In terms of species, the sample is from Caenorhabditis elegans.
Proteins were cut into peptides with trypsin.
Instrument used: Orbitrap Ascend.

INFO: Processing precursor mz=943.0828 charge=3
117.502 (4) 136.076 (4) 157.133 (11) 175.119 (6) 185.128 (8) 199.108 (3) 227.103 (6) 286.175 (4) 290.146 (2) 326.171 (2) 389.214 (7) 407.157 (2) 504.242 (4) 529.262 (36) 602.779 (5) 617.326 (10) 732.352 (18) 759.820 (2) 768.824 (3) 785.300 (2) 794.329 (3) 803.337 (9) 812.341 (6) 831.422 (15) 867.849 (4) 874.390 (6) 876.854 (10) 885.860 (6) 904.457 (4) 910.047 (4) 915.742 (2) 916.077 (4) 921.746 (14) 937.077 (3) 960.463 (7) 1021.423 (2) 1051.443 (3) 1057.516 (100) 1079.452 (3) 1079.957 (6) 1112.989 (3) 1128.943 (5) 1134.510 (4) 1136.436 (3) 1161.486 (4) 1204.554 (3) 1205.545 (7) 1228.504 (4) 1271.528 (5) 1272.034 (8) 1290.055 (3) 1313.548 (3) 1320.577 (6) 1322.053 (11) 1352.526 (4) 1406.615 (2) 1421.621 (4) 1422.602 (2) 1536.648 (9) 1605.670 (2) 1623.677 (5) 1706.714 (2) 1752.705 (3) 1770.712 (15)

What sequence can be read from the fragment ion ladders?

At charge 3+, a precursor m/z of 943.0828 gives a neutral mass of 2826.227 Da.

Reading from the C-terminal end, the y series starts at water plus a proton (19.018):
y1 175.119: +156.101 = R
y2 290.146: +115.027 = D
y3 389.214: +99.068 = V
y4 504.242: +115.028 = D
y5 617.326: +113.084 = L/I
y6 732.352: +115.026 = D
y7 831.422: +99.070 = V
y8 960.463: +129.041 = E
y9 1057.516: +97.053 = P
y10 1204.554: +147.038 = M(+15.99)
y12 1406.615: +202.061 = maybe A + M, or D + S; order not shown
From the final y ion to the full peptide (MH+): 1420.62 = a gap, left open

b ions in order from the N-terminus, measured from a proton (1.007):
b2 185.128: +184.121 = maybe A + L/I; order not shown
b3 286.175: +101.047 = T
b(n) 874.390: +588.215 = a gap, left open
b(n) 1134.510: +260.120 = maybe L/I + M(+15.99), or P + Y; order not shown
b(n) 1205.545: +71.035 = A
b(n) 1320.577: +115.032 = D
b(n) 1421.621: +101.044 = T
b(n) 1536.648: +115.027 = D
b(n) 1623.677: +87.029 = S
b(n) 1770.712: +147.035 = M(+15.99)

Reading, N- to C-terminus: [gap 184.121]T[gap 588.215][gap 260.120]ADTDSM[Oxidation]PEVDLDVDR (unresolved stretches are given as masses). Mass does not tell L from I, so L stands for either.

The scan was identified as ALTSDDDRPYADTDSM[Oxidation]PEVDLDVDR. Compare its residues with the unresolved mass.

- AL: calculated 184.121, observed 184.121
- SDDDR: calculated 588.214, observed 588.215
- PY: calculated 260.116, observed 260.120
Whole peptide: calculated 2826.214 Da, measured 2826.227.

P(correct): 0.99
Fragment ions:
imm Y	136.076
a2	157.133
y1	175.119
b2	185.128
internal PE-CO	199.108
internal PE	227.103
b3	286.175
y2	290.146
internal PEV	326.171
y3	389.214
y4	504.242
y9^2	529.262
y10^2	602.779
y5	617.326
y6	732.352
b14-H2O^2	759.820
b14^2	768.824
b15-H2O^2	803.337
b15^2	812.341
y7	831.422
b8	874.390
b16-H2O^2	876.854
b16^2	885.860
prec-CH4SO^3	921.746
prec-H2O^3	937.077
y8	960.463
y9	1057.516
y19^2	1112.989
b10	1134.510
y20-H2O^2	1161.486
y10	1204.554
b11	1205.545
y22^2	1271.528
y22^2 M+1	1272.034
y23-CH4SO^2	1290.055
y23-NH3^2	1313.548
b12	1320.577
y23^2	1322.053
y12	1406.615
b13	1421.621
b14	1536.648
b15-H2O	1605.670
b15	1623.677
b16-CH4SO	1706.714
b16-H2O	1752.705
b16	1770.712